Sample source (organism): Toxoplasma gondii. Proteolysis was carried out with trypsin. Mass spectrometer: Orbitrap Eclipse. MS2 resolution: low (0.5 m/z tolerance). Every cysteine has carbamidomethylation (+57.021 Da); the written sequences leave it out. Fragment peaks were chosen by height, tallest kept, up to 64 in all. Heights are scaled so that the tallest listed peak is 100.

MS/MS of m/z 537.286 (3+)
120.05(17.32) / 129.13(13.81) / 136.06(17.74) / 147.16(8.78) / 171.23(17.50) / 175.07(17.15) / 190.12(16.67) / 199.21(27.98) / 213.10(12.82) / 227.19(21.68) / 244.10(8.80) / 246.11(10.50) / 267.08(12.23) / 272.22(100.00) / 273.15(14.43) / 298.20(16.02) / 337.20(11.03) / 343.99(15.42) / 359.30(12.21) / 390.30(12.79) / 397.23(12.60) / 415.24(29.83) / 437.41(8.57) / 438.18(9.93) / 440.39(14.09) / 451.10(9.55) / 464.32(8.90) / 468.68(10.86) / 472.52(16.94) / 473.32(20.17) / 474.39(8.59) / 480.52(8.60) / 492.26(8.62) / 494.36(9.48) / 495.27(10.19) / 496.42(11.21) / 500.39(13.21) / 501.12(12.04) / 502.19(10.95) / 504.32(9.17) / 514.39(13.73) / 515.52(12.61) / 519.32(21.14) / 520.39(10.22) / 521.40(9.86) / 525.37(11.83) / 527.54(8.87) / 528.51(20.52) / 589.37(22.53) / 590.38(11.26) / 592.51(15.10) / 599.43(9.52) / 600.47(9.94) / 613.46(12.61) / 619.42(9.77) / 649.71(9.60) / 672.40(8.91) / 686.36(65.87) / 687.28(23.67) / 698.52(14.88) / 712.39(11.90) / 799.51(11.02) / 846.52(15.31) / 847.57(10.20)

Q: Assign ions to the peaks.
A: 175.07 y1 +R, 272.22 y2 +P, 589.37 y5 +DSD, 686.36 y6 +P, 799.51 y7 +L, 199.21 b2 +VV, 298.20 b3 +V, 397.23 b4 +V, 698.52 b7 +DGE, 494.36 b5-H2O, 171.23 a2, 590.38 y5 M+1, 687.28 y6 M+1

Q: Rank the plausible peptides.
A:
* VVVVDGELLPDSDPR (99%)

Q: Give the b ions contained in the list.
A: b2, b3, b4 and b7.